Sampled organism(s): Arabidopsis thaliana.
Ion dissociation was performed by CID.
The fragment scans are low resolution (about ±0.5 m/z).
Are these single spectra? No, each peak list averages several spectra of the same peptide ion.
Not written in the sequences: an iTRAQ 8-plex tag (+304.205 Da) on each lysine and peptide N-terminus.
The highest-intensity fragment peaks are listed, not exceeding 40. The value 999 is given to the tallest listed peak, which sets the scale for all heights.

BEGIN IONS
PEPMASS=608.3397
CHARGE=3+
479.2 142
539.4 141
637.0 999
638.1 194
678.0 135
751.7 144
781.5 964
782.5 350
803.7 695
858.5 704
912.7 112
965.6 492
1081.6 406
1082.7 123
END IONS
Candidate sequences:
  AYEIIADYEK - 0.90
Modifications: only the fixed ones; Chemical formula: C70[13C]14H131N17[15N]2O25; Theoretical neutral mass: 1821.9974 Da; Backbone bonds with an ion: 3 of 9; Protein match: Haloacid dehalogenase-like hydrolase domain-containing protein At2g33255 (At2g33255, Q8RYE9); Residues whose order the peaks leave open: A1-Y2, E3-I4, I5-A6, D7-K10
Ions assigned:
* 539.4 = b2
* 678.0 = b9-18^2+
* 781.5 = b4
* 782.5 = b4 13C
* 858.5 = y4
* 912.7 = y5-17
* 965.6 = b6